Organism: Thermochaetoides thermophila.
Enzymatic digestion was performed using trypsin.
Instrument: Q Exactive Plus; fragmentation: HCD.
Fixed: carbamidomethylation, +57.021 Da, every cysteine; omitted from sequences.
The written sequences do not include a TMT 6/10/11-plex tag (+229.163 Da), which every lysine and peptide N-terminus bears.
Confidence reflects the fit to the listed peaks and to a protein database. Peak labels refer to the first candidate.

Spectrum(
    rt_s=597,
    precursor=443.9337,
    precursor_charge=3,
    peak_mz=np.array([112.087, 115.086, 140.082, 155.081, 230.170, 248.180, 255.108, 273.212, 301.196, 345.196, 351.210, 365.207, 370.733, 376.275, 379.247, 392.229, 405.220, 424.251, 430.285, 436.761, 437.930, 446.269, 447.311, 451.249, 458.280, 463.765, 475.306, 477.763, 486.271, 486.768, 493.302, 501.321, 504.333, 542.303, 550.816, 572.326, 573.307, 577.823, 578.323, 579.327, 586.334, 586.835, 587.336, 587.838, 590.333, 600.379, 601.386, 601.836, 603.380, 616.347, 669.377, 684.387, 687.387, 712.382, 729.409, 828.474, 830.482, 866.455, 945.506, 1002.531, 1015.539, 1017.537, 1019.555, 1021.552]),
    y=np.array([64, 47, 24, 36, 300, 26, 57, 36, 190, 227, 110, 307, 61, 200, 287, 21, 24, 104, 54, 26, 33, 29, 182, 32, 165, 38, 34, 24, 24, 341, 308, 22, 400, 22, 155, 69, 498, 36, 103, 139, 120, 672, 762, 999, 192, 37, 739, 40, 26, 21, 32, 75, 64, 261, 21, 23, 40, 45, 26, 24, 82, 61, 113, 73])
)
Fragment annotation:
- y1, 376.28
- y2, 447.31
- y3, 504.33
- y4, 601.39
- y4^2, 301.20
- y5^2, 379.25
- y6^2, 436.76
- y7^2, 493.30
- b1, 345.20
- b2, 458.28
- b3, 573.31
- b4, 729.41
- b4^2, 365.21
- b7^2, 477.76
- y5-17^2, 370.73
- b4-17, 712.38
- b5-17^2, 405.22
- b6-17, 866.46
- a2, 430.29
- precursor-18^3, 437.93
- internal PG, 155.08
- immonium R-17, 112.09
- cleaved tag, 230.17
Matches:
- DLDRPGAK (99%)
PTMs: only the fixed ones
Theoretical neutral mass: 1328.7818 Da
Error: -1.9 ppm
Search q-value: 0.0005
Protein: Large ribosomal subunit protein uL3 (CTHT_0004490, G0RXW1)
Organism: Chaetomium thermophilum
Measured neutral mass: 1328.779 Da
Residues the ladder does not order: none